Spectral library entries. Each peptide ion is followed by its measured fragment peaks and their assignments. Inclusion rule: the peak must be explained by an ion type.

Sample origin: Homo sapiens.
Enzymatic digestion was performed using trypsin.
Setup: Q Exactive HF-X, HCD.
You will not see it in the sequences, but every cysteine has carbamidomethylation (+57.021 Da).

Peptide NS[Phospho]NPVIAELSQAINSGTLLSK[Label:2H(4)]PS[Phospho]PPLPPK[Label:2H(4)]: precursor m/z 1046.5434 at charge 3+
BEGIN PEAKS
248.191	0.12 "y2",
282.050	0.15 "b2",
298.115	0.46 "b3-H3PO4",
310.211	0.08 "PVI internal",
327.232	0.10 "y3-H2O",
345.244	1.00 "y3",
395.167	0.19 "b4-H3PO4",
396.089	0.09 "b3",
494.234	0.42 "b5-H3PO4",
510.289	0.08 "PVIAE internal",
592.216	0.09 "b5",
607.321	0.35 "b6-H3PO4",
652.434	0.62 "y6",
678.363	0.21 "b7-H3PO4",
807.400	0.14 "b8-H3PO4",
818.510	0.31 "y8-H3PO4",
916.489	0.35 "y8",
917.506	0.25 "y17++",
920.484	0.11 "b9-H3PO4",
1008.552	0.12 "y19-NH3++",
1011.594	0.12 "y20-H3PO4++",
1048.593	0.08 "y9",
1060.589	0.28 "y20++",
1117.125	0.19 "y21++",
1132.652	0.08 "y22-H3PO4++",
1135.633	0.17 "y10",
1168.182	0.28 "y23-H3PO4++",
1172.654	0.08 "y22-H2O++",
1173.143	0.13 "y22-NH3++",
1181.644	0.08 "y22++",
1208.168	0.08 "y23-H2O++",
1208.651	0.13 "y23-NH3++",
1217.169	0.42 "y23++",
1224.716	0.14 "y24-H3PO4++",
1248.723	0.11 "y11",
1264.719	0.07 "y24-H2O++",
1273.712	0.32 "y24++",
1322.769	0.14 "y26-H3PO4++",
1371.774	0.19 "y26++",
1519.863	0.09 "y14",
1606.907	0.10 "y15",
1622.962	0.14 "y16-H3PO4",
1720.930	0.13 "y16"
END PEAKS
Reliability: 99%

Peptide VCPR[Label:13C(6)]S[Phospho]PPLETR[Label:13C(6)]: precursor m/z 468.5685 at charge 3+
BEGIN PEAKS
232.112	0.11 "a2",
260.106	0.15 "b2",
260.181	0.11 "PR[Label:13C(6)] internal",
265.161	0.05 "y2-NH3",
282.187	0.37 "y2",
311.189	0.03 "y5++",
359.714	0.05 "y6++",
411.227	0.09 "y3",
427.182	0.10 "PR[Label:13C(6)]S[Phospho] internal",
523.811	1.00 "y9-H3PO4++",
572.800	0.44 "y9++",
588.307	0.07 "b5-H3PO4",
603.827	0.30 "y10-H3PO4++",
621.371	0.12 "y5",
644.296	0.04 "y10-NH3++",
652.817	0.13 "y10++",
718.420	0.52 "y6",
787.442	0.08 "y7-H3PO4"
END PEAKS
Reliability: 99%

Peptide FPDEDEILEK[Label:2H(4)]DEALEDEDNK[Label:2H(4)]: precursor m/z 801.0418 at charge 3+
BEGIN PEAKS
213.087	0.36 "PD internal",
217.134	0.46 "a2",
245.078	0.40 "DE internal",
245.128	0.22 "b2",
248.154	0.16 "y2-NH3",
265.181	0.87 "y2",
316.114	0.14 "DEA internal",
342.131	0.29 "PDE internal",
358.160	0.14 "DEI internal",
360.102	0.13 "DED internal",
360.155	0.16 "b3",
380.208	0.19 "y3",
457.157	0.34 "PDED internal",
509.249	0.31 "y4",
586.200	0.45 "PDEDE internal",
604.223	0.14 "b5",
624.276	0.44 "y5",
657.323	0.24 "y11++",
659.307	0.14 "b11-H2O++",
668.319	0.14 "b11++",
699.284	0.44 "PDEDEI internal",
733.264	0.20 "b6",
752.016	0.86 "y19+++",
753.324	0.60 "y6",
778.378	0.16 "y13++",
834.923	0.15 "y14++",
846.356	0.30 "b7",
866.407	0.63 "y7",
899.448	0.20 "y15++",
937.445	0.55 "y8",
956.960	0.20 "y16++",
959.443	0.18 "b8",
1012.968	0.14 "y17-NH3++",
1021.483	0.40 "y17++",
1049.470	0.14 "y9-NH3",
1066.481	0.39 "y9",
1070.478	0.16 "b9-H2O",
1078.995	1.00 "y18++",
1088.483	0.19 "b9",
1127.517	0.53 "y19++",
1181.512	0.83 "y10",
1313.624	0.26 "y11",
1442.677	0.27 "y12",
1555.754	0.24 "y13"
END PEAKS
Reliability: 99%